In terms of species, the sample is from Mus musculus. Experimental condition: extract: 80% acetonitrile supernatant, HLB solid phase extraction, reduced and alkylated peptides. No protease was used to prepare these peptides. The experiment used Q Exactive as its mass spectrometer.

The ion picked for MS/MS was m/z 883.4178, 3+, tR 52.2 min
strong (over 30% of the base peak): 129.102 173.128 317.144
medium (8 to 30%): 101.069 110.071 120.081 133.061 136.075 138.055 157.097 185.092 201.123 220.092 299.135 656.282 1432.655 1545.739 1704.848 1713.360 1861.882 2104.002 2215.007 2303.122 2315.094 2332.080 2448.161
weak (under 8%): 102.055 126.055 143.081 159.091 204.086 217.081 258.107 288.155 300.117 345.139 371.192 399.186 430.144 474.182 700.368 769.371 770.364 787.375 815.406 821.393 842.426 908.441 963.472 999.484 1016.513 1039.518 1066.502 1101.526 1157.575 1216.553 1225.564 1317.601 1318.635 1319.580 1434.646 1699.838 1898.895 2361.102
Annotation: 133.061 is y1, 220.092 is y2, 317.144 is y3, 1016.513 is y10, 1861.882 is y17, 2104.002 is y19, 2361.102 is y21, 2448.161 is y22, 201.123 is b2, 288.155 is b3, 787.375 is b7, 299.135 is y3-H2O, 300.117 is y3-NH3, 999.484 is y10-NH3, 2215.007 is y20-NH3, 399.186 is b4-H2O, 656.282 is b6-H2O, 769.371 is b7-H2O, 770.364 is b7-NH3, 2315.094 is b21-NH3, 173.128 is a2, 157.097 is internal PS-CO, 185.092 is internal PS, 217.081 is internal SE, 258.107 is internal EQ, 345.139 is internal SEQ, 371.192 is internal QEL, 474.182 is internal SEQE, 101.069 is Q immonium, 102.055 is E immonium
Interpretation: SLSEQELLDC(cam)DKVDKAC(cam)LGGLPSN (very likely, 90%)
Modifications: carbamidomethylation on C10 and carbamidomethylation on C17 | Monoisotopic mass: 2647.2469 Da | Share of listed intensity explained: 57% | Observed mass: 2647.232 Da